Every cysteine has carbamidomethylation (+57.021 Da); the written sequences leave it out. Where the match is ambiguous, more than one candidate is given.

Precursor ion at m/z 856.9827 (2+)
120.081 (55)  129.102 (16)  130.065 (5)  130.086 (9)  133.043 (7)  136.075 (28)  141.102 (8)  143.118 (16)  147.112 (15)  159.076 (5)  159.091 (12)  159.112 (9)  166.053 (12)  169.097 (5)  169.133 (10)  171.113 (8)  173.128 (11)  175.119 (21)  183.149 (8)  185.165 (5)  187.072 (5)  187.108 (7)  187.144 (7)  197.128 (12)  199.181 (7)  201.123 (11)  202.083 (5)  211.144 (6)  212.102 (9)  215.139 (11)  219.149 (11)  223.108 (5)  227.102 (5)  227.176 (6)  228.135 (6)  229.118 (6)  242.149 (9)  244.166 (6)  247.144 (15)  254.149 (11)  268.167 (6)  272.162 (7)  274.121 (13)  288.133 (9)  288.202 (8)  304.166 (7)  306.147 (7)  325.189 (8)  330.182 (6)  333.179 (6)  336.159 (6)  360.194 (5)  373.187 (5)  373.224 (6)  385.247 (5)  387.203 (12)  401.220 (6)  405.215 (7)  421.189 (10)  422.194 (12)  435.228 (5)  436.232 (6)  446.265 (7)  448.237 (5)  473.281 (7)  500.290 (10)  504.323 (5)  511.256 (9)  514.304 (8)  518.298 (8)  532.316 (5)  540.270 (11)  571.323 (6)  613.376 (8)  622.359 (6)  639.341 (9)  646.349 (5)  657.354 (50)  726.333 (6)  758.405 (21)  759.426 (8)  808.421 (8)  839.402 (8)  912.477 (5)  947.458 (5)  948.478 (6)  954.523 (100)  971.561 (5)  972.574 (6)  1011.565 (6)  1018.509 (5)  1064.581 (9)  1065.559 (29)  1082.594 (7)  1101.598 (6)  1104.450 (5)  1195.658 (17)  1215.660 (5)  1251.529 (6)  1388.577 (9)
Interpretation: VFGTLLQPVTPNLADK (prob. 99%)
PTMs: none
Bond coverage: 11 of 15
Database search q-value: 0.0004
Source protein: Methionine--tRNA ligase, mitochondrial (Mars2, Q499X9)
Taxon: Mus musculus
Peak assignments: 147.112 y1; 333.179 y3; 446.265 y4; 657.354 y6; 758.405 y7; 954.523 y9; 1082.594 y10; 1195.658 y11; 247.144 b2; 304.166 b3; 405.215 b4; 518.298 b5; 759.426 b7; 129.102 y1-18; 130.086 y1-17; 639.341 y6-18; 1064.581 y10-18; 1065.559 y10-17; 387.203 b4-18; 500.290 b5-18; 613.376 b6-18; 219.149 a2; 159.076 int GT; 169.133 int PV-28; 173.128 int VT-28; 187.072 int AD; 187.144 int TL-28; 197.128 int PV; 199.181 int LL-28; 201.123 int VT; 212.102 int PN; 215.139 int TL; 227.176 int LL; 228.135 int NL; 242.149 int LQ; 254.149 int GTL-18; 272.162 int GTL; 288.133 int FGT-18; 306.147 int FGT; 325.189 int QPV; 385.247 int GTLL; 622.359 int PVTPNL; 120.081 F immonium

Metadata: The sample was taken from Mus musculus. Sample details: genotype: wild type. Digestion protease: trypsin. Mass spectrometer: Q Exactive Plus. Fragmentation method: HCD.